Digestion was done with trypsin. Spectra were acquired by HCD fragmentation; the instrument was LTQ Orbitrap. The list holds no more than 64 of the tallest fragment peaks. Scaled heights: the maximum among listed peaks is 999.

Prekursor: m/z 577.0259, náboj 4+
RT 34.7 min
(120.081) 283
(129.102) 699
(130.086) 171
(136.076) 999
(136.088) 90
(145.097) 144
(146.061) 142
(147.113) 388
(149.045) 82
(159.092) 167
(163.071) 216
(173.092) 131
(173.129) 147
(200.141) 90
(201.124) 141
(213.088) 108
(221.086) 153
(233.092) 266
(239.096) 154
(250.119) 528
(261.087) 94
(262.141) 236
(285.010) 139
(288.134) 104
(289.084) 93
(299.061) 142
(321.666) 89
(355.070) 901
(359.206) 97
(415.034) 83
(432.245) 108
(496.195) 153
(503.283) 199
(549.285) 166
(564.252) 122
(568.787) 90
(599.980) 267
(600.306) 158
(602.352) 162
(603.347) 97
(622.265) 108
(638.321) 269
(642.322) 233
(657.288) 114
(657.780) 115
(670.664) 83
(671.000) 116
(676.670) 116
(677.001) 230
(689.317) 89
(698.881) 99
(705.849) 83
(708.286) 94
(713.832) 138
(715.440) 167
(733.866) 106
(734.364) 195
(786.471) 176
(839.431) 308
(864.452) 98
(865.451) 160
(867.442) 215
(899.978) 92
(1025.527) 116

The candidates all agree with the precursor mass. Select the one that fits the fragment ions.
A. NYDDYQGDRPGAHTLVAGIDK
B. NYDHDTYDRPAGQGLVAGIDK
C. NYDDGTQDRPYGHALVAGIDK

Final answer: C, NYDDGTQDRPYGHALVAGIDK. Matched b and y ions per candidate: 9 for A, 9 for B and 11 for C.

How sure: 99%
Labelled peaks: 136.076: imm(Y); 129.102: y1-18; 250.119: a2; 147.113: y1; 638.321: y18^3; 599.980: y17^3; 262.141: y2; 677.001: y19^3 M+1; 503.283: y5; 786.471: y8; 130.086: y1-17; 715.440: y7; 602.352: y6; 676.670: y19^3; 432.245: y4; 698.881: y13^2; 261.087: b2-17